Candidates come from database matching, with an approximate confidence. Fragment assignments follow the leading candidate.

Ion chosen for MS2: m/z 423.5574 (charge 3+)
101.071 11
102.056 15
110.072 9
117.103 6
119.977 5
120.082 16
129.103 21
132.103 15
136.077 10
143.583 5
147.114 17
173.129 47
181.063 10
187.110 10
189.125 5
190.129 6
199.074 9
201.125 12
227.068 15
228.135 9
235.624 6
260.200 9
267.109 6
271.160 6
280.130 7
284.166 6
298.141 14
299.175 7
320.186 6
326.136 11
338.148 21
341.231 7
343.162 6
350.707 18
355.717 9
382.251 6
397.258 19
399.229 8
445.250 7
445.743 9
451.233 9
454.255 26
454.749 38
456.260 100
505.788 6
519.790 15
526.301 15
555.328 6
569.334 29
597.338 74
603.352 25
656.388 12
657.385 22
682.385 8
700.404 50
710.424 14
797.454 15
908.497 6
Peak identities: 147.114 (y1 +K), 260.200 (y2 +L), 397.258 (y3 +H), 526.301 (y4 +E), 597.338 (y5 +A), 299.175 (y5^2+), 710.424 (y6 +I), 355.717 (y6^2+), 797.454 (y7 +S), 399.229 (y7^2+), 129.103 (y1-18), 908.497 (y8-17), 454.255 (y8-18^2+), 454.749 (y8-17^2+), 227.068 (b2-18), 326.136 (b3-18), 102.056 (a1), 338.148 (AEH internal), 343.162 (DVQ internal), 451.233 (IAEH internal), 101.071 (immonium Q), 110.072 (immonium H)
Assignment: EDVQSIAEHLK
Certainty: 99%
Other contenders: none close
Modifications: none | Molecular formula: C54H89N15O20 | Intensity explained: 41% | Backbone bonds with an ion: 7 of 10 | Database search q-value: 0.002 | Precursor neutral mass: 1267.650 Da

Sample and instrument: The sample comes from Desulfofundulus sp. TPOSR. The sample: strain: TPOSR (DSM 110707); genome: GCF_011393055.1; material: cells; time: mid-exponential phase. Proteins were subjected to digestion with trypsin. Instrument: Orbitrap Exploris 480 (fragmentation by HCD).